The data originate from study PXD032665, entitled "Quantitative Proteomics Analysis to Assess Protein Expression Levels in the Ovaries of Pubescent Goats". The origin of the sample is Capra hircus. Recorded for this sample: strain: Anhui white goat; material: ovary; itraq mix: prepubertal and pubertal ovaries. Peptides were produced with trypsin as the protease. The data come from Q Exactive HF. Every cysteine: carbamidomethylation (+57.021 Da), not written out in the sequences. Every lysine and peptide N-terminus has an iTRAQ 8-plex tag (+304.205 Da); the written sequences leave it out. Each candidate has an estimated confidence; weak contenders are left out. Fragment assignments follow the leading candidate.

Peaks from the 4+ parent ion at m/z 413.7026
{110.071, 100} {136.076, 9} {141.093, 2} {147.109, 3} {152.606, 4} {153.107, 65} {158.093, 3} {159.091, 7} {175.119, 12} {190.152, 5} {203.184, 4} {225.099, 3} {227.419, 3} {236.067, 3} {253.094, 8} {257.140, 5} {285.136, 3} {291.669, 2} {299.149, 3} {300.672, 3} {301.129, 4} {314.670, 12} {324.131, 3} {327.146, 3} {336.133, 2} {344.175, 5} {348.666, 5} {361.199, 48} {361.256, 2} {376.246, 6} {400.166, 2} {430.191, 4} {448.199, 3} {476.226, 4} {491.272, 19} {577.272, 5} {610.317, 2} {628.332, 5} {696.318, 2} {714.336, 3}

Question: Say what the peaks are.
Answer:
mz,ion
175.119,y1 +R
361.199,y2 +W
476.226,y3 +D
577.272,y4 +T
714.336,y5 +H
376.246,b1 +A
491.272,b2 +D
628.332,b3 +H
314.670,b3++
158.093,y1-NH3
344.175,y2-NH3
696.318,y5-H2O
348.666,y5-H2O++
430.191,y6-H2O++
610.317,b3-H2O
225.099,int(DH-CO)
253.094,int(DH)
257.140,int(HF-CO)
285.136,int(HF)
301.129,int(YH)
448.199,int(HFY)
110.071,Imm-H
136.076,Imm-Y
159.091,Imm-W

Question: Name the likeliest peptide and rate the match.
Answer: ADHFYHTDWR
Confidence in the match: very strong, 99%
Other possibilities: none

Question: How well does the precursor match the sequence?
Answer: Calculated m/z: 413.7034; error: -2.0 ppm.

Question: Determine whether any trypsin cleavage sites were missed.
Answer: Zero.

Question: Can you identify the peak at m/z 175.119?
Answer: At m/z 175.119: y1, corresponding to the last residue (R), charge 1+.

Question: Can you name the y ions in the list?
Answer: y1, y2, y3, y4 and y5.